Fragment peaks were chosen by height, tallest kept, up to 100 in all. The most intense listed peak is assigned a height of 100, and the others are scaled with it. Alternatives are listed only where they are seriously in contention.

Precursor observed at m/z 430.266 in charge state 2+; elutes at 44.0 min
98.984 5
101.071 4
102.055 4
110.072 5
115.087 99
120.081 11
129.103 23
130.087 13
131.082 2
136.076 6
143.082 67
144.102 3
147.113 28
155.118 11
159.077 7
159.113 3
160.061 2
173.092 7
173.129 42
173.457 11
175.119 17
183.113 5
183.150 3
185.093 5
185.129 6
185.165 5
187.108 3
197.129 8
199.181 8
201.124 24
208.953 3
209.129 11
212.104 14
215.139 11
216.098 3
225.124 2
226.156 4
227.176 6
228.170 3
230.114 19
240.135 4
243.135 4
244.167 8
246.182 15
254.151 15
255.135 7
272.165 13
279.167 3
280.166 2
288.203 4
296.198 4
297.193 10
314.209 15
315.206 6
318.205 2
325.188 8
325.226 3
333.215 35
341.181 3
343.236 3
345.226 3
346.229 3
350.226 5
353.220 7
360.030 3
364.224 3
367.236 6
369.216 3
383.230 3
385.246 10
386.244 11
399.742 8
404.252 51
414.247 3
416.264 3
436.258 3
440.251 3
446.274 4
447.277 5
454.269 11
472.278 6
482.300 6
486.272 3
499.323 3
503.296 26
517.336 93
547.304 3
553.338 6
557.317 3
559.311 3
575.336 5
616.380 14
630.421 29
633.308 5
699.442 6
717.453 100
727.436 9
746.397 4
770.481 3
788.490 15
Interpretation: AASILASVK
Match confidence: 65%
Other possibilities: AASLLASVK - 30%
Neutral mass: 858.517 Da
Matched peaks (first sequence): a2 115.087 | y1-18 129.103 | y1-17 130.087 | internal AS-28 131.082 | b2 143.082 | y1 147.113 | internal AS 159.077 | internal SV-28 159.113 | internal SI-28 173.129 | internal SI-18 183.113 | internal LA 185.129 | internal SV 187.108 | internal IL-28 199.181 | internal SI 201.124 | b3-18 212.104 | internal IL 227.176 | y2-18 228.170 | b3 230.114 | y2 246.182 | internal ASI-18 254.151 | internal ASI 272.165 | internal SIL-18 296.198 | internal SIL 314.209 | y3-18 315.206 | b4-18 325.188 | y3 333.215 | y7-18(2+) 350.226 | internal ASIL 385.246 | y4-18 386.244 | y4 404.252 | y5-18 499.323 | y5 517.336 | y6 630.421 | y7-18 699.442 | y7 717.453 | y8-18 770.481 | y8 788.490

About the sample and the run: Source species: Mus musculus. EVs from digested placenta isolated by size exclusion chromatography; proteins stacked in SDS-PAGE gel band, reduced, alkylated, trypsin digested; nanoLC EASY-Spray C18, 3 h gradient, Orbitrap Fusion, HCD. The sample: material: placental extracellular vesicles; time: embryonic day 10.5; extract: size exclusion chromatography EVs, gel band. Digestion was done with trypsin. Spectrometer: Orbitrap Fusion.